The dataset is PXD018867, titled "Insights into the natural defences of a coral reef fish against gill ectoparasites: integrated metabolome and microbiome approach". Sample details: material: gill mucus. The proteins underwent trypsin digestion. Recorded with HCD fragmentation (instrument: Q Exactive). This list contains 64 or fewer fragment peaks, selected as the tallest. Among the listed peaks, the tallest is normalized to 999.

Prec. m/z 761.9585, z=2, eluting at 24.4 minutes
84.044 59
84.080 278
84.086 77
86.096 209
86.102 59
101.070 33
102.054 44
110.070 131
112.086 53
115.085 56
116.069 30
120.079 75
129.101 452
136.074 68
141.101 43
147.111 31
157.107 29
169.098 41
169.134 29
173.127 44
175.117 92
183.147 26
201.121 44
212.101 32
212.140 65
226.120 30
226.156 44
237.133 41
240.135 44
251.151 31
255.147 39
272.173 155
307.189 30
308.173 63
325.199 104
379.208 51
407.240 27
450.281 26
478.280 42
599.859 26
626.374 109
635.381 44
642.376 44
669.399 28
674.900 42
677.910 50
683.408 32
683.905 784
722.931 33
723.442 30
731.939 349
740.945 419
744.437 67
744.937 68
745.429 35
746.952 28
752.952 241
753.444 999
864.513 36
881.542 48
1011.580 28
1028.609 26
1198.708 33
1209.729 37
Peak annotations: immonium L/I (86.096); immonium F (120.079); a2 (141.101); b2 (169.098); y1 (175.117); y2-NH3 (255.147); y2 (272.173); b3-H2O (307.189); b3-NH3 (308.173); b3 (325.199); b4-NH3 (379.208); b5-NH3 (478.280); y11++ (599.859); b12++ (626.374); b6 (642.376); y12-NH3++ (669.399); b13++ (674.900); y12++ (677.910); precursor-H2O++ (752.952); precursor-NH3++ (753.444); y8-NH3 (864.513); y8 (881.542); y9-NH3 (1011.580); y9 (1028.609); y11 (1198.708)
Top hit: APRAVFPSIVGRPR
Confidence in the match: moderate, 80%
Next best: none found